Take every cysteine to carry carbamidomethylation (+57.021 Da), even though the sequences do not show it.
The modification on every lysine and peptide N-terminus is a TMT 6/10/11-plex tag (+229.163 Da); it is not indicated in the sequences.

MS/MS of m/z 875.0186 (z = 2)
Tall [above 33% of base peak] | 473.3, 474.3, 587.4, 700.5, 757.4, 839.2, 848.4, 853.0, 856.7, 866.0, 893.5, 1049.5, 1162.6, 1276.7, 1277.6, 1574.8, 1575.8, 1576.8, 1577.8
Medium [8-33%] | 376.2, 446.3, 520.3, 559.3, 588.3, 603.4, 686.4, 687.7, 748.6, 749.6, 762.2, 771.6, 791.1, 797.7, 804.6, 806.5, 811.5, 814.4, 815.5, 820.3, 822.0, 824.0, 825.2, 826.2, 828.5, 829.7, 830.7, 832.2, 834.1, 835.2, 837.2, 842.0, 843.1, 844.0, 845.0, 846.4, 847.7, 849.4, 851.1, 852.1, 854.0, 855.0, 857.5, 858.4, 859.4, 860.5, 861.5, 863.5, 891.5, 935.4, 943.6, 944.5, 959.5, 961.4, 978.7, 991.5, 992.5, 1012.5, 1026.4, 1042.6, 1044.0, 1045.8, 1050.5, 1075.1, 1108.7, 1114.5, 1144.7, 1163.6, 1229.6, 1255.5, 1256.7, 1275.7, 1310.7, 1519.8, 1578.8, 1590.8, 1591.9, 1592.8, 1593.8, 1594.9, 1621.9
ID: PFLIGVSGGTASGK, probability 0.99
Mods: only the fixed ones
Error: -0.7 ppm
Explained intensity: 31%
Bonds covered: 8 of 13
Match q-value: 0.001
Order taken from the database: P1-F2, G8-A11, S12-G13
Fragment assignments: 376.2 = y1, 446.3 = a2, 520.3 = y3, 559.3 = a3, 587.4 = b3, 588.3 = b3 iso1, 700.5 = b4, 757.4 = b5, 806.5 = y7, 828.5 = a6, 856.7 = b6, 866.0 = precursor-H2O 2+, 893.5 = y8, 943.6 = b7, 944.5 = b7 iso1, 992.5 = y9, 1049.5 = y10, 1050.5 = y10 iso1, 1144.7 = y11-H2O, 1162.6 = y11, 1163.6 = y11 iso1, 1229.6 = b11, 1275.7 = y12

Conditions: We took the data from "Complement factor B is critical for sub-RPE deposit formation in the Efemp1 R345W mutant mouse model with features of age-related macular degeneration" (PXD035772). Species: Mus musculus. The digest was prepared with trypsin. Spectra were recorded on Orbitrap Fusion Lumos using CID fragmentation. Fragment masses are of low resolution, good to about 0.5 m/z.